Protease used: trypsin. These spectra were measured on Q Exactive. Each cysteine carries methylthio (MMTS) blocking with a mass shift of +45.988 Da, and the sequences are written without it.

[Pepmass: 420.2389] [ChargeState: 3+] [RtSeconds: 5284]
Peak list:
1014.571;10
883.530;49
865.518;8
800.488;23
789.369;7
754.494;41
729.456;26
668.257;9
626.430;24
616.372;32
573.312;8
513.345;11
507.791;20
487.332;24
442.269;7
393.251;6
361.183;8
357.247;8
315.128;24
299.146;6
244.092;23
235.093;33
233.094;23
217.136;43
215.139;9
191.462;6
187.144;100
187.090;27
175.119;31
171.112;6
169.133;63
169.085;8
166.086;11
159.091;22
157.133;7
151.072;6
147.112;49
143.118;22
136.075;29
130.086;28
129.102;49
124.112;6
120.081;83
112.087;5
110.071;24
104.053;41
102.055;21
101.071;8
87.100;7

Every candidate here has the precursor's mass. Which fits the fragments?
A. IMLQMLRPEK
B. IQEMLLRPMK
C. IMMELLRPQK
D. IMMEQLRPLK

Answer: D (IMMEQLRPLK). Ion matches (b and y): 4 for A, 2 for B, 7 for C and 10 for D.

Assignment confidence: 99%
Peak identities:
147.112  y1
357.247  y3
513.345  y4
626.430  y5
754.494  y6
883.530  y7
442.269  y7²⁺
1014.571  y8
507.791  y8²⁺
573.312  y9²⁺
129.102  y1-H2O
130.086  y1-NH3
865.518  y7-H2O
217.136  a2
101.071  Imm-Q
102.055  Imm-E
104.053  Imm-M
112.087  Imm-R-NH3